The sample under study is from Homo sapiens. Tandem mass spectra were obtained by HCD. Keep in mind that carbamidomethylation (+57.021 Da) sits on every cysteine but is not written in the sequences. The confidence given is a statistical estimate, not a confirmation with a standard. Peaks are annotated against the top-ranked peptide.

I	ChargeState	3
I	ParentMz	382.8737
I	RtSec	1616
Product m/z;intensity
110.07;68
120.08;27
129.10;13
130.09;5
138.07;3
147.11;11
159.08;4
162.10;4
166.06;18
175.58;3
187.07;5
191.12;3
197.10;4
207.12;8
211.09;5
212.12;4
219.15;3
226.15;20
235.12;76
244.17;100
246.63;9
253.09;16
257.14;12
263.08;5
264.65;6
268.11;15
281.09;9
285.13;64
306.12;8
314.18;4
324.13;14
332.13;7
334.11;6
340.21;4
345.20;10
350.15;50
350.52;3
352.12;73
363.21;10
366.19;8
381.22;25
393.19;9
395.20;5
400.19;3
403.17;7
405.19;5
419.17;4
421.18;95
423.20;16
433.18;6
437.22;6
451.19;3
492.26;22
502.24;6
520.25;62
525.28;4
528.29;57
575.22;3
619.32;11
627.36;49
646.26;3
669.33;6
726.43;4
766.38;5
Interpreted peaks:
110.07,imm(H)
120.08,imm(F)
129.10,y1-H2O
130.09,y1-NH3
147.11,y1
159.08,int. DA-CO
175.58,b3++
187.07,int. DA
191.12,y3++
207.12,a2
211.09,b4++
226.15,y2-H2O
235.12,b2
244.17,y2
253.09,int. HD
257.14,int. FH-CO
264.65,y4++
285.13,int. FH
314.18,y5++
324.13,int. HDA
332.13,b3-H2O
350.15,b3
350.52,y9+++
363.21,y3-H2O
381.22,y3
393.19,a4
403.17,b4-H2O
421.18,b4
423.20,int. HDAV
492.26,a5
502.24,b5-H2O
520.25,b5
525.28,y9++
528.29,y4
619.32,b6
627.36,y5
726.43,y6
766.38,b7
Rank 1: PHDAVVFHPK, almost certain, 99%
Error: +1.0 ppm
Share of listed intensity explained: 80%
Bonds covered: 9 of 9